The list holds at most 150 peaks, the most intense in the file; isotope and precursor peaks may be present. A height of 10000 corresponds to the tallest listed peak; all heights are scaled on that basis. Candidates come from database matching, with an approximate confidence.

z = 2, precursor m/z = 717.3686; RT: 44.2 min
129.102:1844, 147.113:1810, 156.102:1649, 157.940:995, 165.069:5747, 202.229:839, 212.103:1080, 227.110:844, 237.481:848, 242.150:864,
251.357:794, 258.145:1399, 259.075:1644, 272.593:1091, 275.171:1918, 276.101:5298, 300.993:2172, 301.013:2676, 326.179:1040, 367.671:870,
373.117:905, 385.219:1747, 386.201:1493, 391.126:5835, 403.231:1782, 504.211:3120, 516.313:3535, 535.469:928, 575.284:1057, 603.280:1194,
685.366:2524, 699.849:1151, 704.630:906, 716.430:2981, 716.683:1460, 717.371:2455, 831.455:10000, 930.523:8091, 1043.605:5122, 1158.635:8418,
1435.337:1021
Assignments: {"147.113": "y1", "275.171": "y2", "403.231": "y3", "516.313": "y4", "831.455": "y6", "930.523": "y7", "1043.605": "y8", "1158.635": "y9", "276.101": "b2", "391.126": "b3", "504.211": "b4", "603.280": "b5", "129.102": "y1-H2O", "258.145": "y2-NH3", "385.219": "y3-H2O", "386.201": "y3-NH3", "212.103": "b2-CH4SO", "259.075": "b2-NH3", "373.117": "b3-H2O", "575.284": "a5", "685.366": "prec-CH4SO²⁺", "717.371": "prec²⁺", "242.150": "int LQ"}
Candidates, best first:
* M[Oxidation]QDLVDK[Lactyl]LQQK - 0.90
Mods: oxidation on M1 and lactylation on K7
Precursor mass error: -0.4 ppm
Cleavages seen: 8 of 10

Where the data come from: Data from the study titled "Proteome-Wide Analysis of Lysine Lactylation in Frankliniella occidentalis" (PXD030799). The sample analysed here came from Frankliniella sp. BIOUG14947-G11. Sample conditions: material: whole insect; extract: anti-lactyllysine immunoaffinity enrichment. Proteolytic enzyme: trypsin. Measured on Q Exactive HF (HCD).